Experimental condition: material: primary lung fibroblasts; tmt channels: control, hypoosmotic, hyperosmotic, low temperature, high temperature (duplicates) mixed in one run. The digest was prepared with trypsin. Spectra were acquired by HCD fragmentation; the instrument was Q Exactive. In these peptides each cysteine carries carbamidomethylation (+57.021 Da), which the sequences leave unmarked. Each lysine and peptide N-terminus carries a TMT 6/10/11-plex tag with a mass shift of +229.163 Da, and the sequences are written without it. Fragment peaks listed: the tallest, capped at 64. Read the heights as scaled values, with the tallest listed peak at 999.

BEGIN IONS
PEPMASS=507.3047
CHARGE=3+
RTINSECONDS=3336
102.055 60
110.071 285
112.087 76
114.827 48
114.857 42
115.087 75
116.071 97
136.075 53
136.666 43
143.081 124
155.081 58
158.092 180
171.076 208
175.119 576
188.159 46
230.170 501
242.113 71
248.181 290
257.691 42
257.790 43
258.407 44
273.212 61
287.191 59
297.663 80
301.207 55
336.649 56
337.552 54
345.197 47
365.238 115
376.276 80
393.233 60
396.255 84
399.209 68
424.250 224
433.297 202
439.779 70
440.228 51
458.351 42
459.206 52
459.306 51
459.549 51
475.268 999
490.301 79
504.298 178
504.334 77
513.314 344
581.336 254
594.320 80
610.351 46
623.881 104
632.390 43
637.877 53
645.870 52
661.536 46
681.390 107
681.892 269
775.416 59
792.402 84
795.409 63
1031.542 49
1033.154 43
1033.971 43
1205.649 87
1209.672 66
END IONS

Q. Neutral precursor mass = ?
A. 1518.892 Da; that is (m/z − 1.00728) times 3.

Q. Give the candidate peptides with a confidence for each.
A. AGYKEPGIAR
Confidence: 0.98
Could also be: nothing close

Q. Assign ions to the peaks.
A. 175.119 (y1), 513.314 (y5), 610.351 (y9^2+), 301.207 (b1), 439.779 (b4^2+), 504.298 (b5^2+), 581.336 (b7^2+), 637.877 (b8^2+), 158.092 (y1-NH3), 273.212 (a1), 102.055 (E immonium), 112.087 (R-NH3 immonium), 136.075 (Y immonium), 230.170 (intact tag)

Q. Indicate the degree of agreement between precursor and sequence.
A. m/z (calc) = 507.3047; error = -0.1 ppm.